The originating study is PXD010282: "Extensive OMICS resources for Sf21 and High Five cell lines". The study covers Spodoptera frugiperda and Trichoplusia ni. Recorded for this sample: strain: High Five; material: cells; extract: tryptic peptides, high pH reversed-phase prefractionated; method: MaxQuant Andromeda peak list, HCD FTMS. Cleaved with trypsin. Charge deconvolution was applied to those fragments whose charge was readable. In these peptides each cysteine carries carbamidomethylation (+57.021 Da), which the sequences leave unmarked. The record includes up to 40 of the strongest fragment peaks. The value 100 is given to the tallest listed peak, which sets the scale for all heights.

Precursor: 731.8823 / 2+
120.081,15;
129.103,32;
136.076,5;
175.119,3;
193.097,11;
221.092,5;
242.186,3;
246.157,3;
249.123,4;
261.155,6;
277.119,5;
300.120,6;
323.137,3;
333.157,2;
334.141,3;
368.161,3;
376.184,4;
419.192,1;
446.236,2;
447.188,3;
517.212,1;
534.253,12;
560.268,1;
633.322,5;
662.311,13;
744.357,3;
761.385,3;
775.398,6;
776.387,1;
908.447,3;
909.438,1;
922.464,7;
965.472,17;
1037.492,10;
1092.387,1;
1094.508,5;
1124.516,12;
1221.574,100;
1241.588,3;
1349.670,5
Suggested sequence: IKPSDFISEAEAR
Estimated probability: 99%
Modified residues: none | Monoisotopic mass: 1461.7464 Da | Organism: Trichoplusia ni | Neutral mass: 1461.750 Da
Ion assignments: [(120.081, "imm. F"), (175.119, "y1"), (242.186, "b2"), (246.157, "y2"), (300.120, "internal-PSD"), (446.236, "y4"), (447.188, "internal-PSDF"), (560.268, "internal-PSDFI"), (662.311, "y6"), (775.398, "y7"), (922.464, "y8"), (1037.492, "y9"), (1124.516, "y10"), (1221.574, "y11"), (1349.670, "y12")]